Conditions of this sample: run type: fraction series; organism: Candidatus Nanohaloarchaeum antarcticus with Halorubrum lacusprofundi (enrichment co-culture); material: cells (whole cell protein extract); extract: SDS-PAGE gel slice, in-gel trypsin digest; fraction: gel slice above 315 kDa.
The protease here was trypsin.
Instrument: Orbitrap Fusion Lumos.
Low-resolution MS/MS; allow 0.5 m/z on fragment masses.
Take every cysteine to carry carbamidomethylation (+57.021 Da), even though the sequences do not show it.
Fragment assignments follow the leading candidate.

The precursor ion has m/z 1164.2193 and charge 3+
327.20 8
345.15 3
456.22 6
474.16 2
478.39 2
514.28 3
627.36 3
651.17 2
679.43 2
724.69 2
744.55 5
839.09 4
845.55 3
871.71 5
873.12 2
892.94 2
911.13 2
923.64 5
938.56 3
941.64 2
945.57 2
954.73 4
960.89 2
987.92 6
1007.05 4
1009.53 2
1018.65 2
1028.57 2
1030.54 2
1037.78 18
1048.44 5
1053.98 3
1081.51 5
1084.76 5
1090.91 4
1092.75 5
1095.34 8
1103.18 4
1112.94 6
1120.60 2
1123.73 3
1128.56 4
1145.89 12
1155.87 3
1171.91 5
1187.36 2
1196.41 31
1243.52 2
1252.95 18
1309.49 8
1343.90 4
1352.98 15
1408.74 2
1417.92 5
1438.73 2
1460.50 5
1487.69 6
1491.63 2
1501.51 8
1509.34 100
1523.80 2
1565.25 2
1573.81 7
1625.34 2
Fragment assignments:
- 1509.34: y29++
- 1196.41: y23++
- 1037.78: y20++
- 1252.95: y24++
- 1352.98: y26++
- 1145.89: y22++
- 1309.49: y25++
- 1095.34: y21++
- 923.64: y18++
- 1417.92: b13
- 873.12: y17++
Rank 1: [Acetyl]-SNTEPSESLITTDVETGSNEQTATPDRTAVAAR - high
Elemental formula: C141H232N42O61
Precursor mass error: +0.5 ppm
Explained intensity: 55%
Cleavages seen: 10 of 32
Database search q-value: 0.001
Neutral mass: 3489.636 Da
Residues whose order the peaks leave open: S1-E4, P5-E7, V14-E15, G17-R33